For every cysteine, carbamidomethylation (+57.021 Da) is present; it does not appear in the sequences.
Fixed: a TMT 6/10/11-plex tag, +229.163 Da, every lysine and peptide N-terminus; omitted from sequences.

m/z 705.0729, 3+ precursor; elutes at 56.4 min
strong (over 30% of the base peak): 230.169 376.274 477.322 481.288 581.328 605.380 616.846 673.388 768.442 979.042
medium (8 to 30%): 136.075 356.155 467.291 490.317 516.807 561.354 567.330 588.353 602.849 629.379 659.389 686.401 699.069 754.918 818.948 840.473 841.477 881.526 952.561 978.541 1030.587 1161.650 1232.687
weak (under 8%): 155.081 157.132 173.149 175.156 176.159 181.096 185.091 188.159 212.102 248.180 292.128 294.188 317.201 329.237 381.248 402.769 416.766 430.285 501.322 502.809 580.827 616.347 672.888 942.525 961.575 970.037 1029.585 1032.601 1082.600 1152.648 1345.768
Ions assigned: {"376.27": "y1 +K", "477.32": "y2 +T", "605.38": "y3 +Q", "768.44": "y4 +Y", "881.53": "y5 +L", "952.56": "y6 +A", "1152.65": "y8 +AE", "317.20": "b1 +S", "381.25": "b3++ +SK", "416.77": "b4++ +A", "961.58": "b5 +E", "481.29": "b5++", "1032.60": "b6 +A", "516.81": "b6++", "1161.65": "b7 +E", "581.33": "b7++", "1232.69": "b8 +A", "616.85": "b8++", "1345.77": "b9 +L", "673.39": "b9++", "754.92": "b10++ +Y", "818.95": "b11++ +Q", "588.35": "y3-NH3", "294.19": "y3-H2O++", "699.07": "parent-H2O+++", "292.13": "int(YQ)", "629.38": "int(KAEA)", "136.08": "Imm-Y", "230.17": "cleaved tag"}
What it could be:
- SSKAEAEALYQTK (firm, 99%)
Modified residues: only the fixed ones
Monoisotopic mass: 2112.2035 Da
Error: -3.1 ppm
Share of listed intensity explained: 69%
Cleavages seen: 11 of 12
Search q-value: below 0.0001
Measured neutral mass: 2112.197 Da

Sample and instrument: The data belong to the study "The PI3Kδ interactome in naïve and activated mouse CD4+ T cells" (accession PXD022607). The sample was sourced from Mus musculus. Sample details: material: CD4+ T cell blasts; extract: streptavidin affinity purification; mixed: p110δ-AviTag vs control pull-down, unstimulated vs TCR-stimulated. Enzyme used for proteolysis: trypsin. The mass spectrometer used was Q Exactive Plus, with HCD as the fragmentation method.